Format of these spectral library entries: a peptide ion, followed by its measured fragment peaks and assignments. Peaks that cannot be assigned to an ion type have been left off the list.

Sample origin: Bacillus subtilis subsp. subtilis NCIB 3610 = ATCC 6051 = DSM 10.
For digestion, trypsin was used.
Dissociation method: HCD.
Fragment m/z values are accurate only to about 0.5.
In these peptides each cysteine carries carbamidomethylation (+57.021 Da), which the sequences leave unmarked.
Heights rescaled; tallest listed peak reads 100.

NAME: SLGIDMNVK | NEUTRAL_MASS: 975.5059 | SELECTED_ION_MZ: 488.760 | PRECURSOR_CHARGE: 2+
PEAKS
201.12 (20) b2,
229.16 (4) y2-NH3,
246.17 (10) y2,
258.08 (14) b3,
343.22 (9) a4 or y3-NH3,
360.18 (11) y3,
445.21 (3) y8²⁺,
491.19 (15) y4,
492.32 (3) y4+i,
606.22 (27) y5,
607.20 (6) y5+i,
719.22 (7) y6,
776.30 (100) y7,
777.31 (28) y7+i
END
Conf.: high

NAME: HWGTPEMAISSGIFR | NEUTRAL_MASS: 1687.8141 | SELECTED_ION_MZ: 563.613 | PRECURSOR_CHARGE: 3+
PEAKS
324.14 (16) b2,
363.15 (7) b3-H2O,
418.17 (11) y3-NH3,
420.30 (16) b7²⁺,
435.25 (8) y3,
464.11 (10) b4-H2O,
482.12 (22) b4,
483.23 (8) b4+i,
492.17 (23) y4,
579.23 (41) y5 or b5,
666.25 (100) y6,
667.26 (51) y6+i,
708.22 (52) b6,
779.30 (40) y7,
780.35 (16) y7+i,
839.25 (19) b7,
850.44 (19) y8,
851.46 (12) y8+i,
892.31 (8) b8-H2O,
910.34 (30) b8
END
Conf.: high

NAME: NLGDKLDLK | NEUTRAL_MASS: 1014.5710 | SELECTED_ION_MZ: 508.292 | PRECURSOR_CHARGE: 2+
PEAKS
228.15 (33) b2,
260.18 (100) y2,
357.14 (12) y3-H2O or y6-H2O²⁺,
375.28 (17) y3,
395.10 (34) y7²⁺,
400.21 (8) b4,
451.30 (20) y8²⁺,
470.20 (9) y4-H2O,
488.18 (15) y4,
616.29 (21) y5,
624.23 (8) b6-NH3,
641.29 (28) b6,
756.30 (32) b7,
788.34 (79) y7,
789.40 (25) y7+i
END
Conf.: high